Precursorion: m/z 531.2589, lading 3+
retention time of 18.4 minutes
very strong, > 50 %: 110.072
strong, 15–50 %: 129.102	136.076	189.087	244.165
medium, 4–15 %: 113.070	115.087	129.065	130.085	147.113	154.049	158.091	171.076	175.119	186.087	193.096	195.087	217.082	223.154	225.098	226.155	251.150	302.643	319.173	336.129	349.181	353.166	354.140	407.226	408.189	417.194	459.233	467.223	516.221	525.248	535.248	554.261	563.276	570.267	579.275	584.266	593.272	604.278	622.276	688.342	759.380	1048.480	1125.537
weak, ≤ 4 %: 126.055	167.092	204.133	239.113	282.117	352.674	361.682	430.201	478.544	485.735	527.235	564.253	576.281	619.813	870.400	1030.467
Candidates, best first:
#1 SEHIHTQAGSHYPK (confidence 99%)
Formula: C69H102N22O22 | Theoretical neutral mass: 1590.7539 Da | Explained intensity: 77% | From protein: Filaggrin-2 (FLG2, Q5D862) | Position in protein: 1289-1302 | Observed mass: 1590.755 Da
Fragment assignments:
ion	m/z
Imm-H	110.07
internal AG	129.07
y1-18	129.10
y1-17	130.09
Imm-Y	136.08
y1	147.11
a2	189.09
b2	217.08
internal HI-28	223.15
internal SH	225.10
y2-18	226.16
internal HT	239.11
y2	244.17
internal HI	251.15
internal GSH	282.12
b5^2	302.64
b3-18	336.13
b6^2	353.17
b3	354.14
y3	407.23
b7-18^2	408.19
b7^2	417.19
y12^3	459.23
b4	467.22
y9-18^2	485.74
b10-17^2	516.22
precursor-18^3	525.25
y10-18^2	554.26
y10^2	563.28
b11-18^2	584.27
b11^2	593.27
b5	604.28
y11^2	619.81
y6	688.34
y7	759.38
y8-17	870.40
b10-18	1030.47
b10	1048.48
y10	1125.54

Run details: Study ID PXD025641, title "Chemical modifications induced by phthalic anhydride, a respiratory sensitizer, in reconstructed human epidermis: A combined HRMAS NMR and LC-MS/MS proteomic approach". Source organism: Homo sapiens. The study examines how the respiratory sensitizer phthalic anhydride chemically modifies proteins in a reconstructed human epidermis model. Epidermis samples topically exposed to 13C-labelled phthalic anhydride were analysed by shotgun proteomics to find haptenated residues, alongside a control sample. Experimental condition: material: reconstructed human epidermis. Digestion enzyme: trypsin. Tandem mass spectra were obtained on Q Exactive HF.